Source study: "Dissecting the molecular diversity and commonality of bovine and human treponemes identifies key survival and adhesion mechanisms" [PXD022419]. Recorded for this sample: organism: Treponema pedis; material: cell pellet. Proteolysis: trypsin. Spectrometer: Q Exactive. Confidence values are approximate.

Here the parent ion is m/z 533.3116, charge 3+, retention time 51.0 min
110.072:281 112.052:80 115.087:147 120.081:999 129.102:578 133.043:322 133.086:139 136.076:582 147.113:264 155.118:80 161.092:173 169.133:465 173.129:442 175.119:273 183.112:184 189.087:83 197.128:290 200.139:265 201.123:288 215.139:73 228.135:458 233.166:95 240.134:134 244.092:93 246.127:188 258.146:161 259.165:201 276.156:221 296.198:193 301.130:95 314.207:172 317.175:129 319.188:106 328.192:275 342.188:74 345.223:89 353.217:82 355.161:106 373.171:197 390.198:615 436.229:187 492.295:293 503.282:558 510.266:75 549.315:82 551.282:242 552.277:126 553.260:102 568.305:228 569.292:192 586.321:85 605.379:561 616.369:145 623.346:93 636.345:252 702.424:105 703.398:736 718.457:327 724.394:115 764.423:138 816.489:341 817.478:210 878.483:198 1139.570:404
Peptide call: QKDTLPVLSIINEK (confidence 99%)
Chemical formula: C71H124N18O23 | Calculated mass: 1596.9087 Da | Error: +2.7 ppm | Intensity explained: 33% | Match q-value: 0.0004 | Observed mass: 1596.913 Da | Order taken from the database: Q1-L5
Annotation: 147.113 -> y1 | 276.156 -> y2 | 390.198 -> y3 | 503.282 -> y4 | 616.369 -> y5 | 703.398 -> y6 | 816.489 -> y7 | 586.321 -> b5 | 342.188 -> b6^2+ | 129.102 -> y1-H2O | 258.146 -> y2-H2O | 373.171 -> y3-NH3 | 240.134 -> b2-NH3 | 355.161 -> b3-NH3 | 568.305 -> b5-H2O | 569.292 -> b5-NH3 | 764.423 -> b7-H2O | 296.198 -> internal LSI-H2O | 314.207 -> internal LSI